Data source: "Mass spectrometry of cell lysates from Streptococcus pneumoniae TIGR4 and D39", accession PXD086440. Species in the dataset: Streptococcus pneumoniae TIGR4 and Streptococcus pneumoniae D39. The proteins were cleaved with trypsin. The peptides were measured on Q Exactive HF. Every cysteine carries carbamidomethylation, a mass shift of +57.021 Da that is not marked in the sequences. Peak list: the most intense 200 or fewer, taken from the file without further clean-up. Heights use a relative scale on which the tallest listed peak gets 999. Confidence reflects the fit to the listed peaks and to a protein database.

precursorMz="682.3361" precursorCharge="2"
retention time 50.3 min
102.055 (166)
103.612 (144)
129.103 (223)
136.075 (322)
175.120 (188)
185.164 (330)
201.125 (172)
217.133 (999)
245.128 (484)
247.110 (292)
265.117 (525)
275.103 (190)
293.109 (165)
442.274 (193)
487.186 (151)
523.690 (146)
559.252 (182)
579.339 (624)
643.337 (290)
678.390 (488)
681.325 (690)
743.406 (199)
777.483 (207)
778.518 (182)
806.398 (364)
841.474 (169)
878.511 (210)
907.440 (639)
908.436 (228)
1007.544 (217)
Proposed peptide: EYETVVHAM(ox)LR - highly likely
PTMs: oxidation on M9 | Elemental formula: C59H94N16O19S | Calculated monoisotopic mass: 1362.6602 Da | Mass error: -1.9 ppm | Intensity explained: 30% | Bond coverage: 4 of 10 | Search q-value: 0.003 | Neutral mass: 1362.658 Da
What each peak is: 102.055: a1; 136.075: Imm-Y; 175.120: y1; 265.117: a2; 275.103: b2-H2O; 293.109: b2; 442.274: y4-CH4SO; 579.339: y5-CH4SO; 643.337: y5; 841.474: y7